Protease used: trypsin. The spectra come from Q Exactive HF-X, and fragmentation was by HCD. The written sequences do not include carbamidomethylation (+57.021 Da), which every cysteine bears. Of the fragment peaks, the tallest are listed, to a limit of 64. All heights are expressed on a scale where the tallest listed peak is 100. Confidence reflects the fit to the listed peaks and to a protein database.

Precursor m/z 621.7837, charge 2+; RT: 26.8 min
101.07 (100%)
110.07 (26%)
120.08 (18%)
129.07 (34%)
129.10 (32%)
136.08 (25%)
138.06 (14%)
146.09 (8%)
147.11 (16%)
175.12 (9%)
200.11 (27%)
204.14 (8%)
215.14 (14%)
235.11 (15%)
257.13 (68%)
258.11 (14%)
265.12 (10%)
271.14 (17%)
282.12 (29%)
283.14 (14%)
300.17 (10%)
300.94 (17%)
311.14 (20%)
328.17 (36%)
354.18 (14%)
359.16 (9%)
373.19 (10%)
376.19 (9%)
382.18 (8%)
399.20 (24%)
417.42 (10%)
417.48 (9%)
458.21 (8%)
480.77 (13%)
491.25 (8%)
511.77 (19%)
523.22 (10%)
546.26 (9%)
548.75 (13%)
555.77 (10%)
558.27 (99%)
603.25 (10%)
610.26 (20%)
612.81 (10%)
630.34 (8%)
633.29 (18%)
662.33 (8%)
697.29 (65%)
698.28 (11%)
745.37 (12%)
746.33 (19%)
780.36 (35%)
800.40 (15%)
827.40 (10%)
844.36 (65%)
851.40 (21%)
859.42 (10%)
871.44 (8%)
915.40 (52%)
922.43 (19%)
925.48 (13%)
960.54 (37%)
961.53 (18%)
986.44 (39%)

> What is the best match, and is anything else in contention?
GAQAAFSSM(+15.99)NDK, secure, 99%

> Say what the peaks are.
101.07: a2
120.08: immonium F
129.07: b2
129.10: y1-H2O
147.11: y1
200.11: AQ internal
257.13: b3
271.14: AQA internal
300.17: a4
311.14: b4-NH3
328.17: b4
359.16: y3-NH3
376.19: y3
382.18: b5-NH3
399.20: b5
523.22: y4
546.26: y5-CH4SO
548.75: y10-H2O²⁺
610.26: y5
633.29: y6-CH4SO
697.29: y6
780.36: y7-CH4SO
844.36: y7
851.40: y8-CH4SO
915.40: y8
922.43: y9-CH4SO
986.44: y9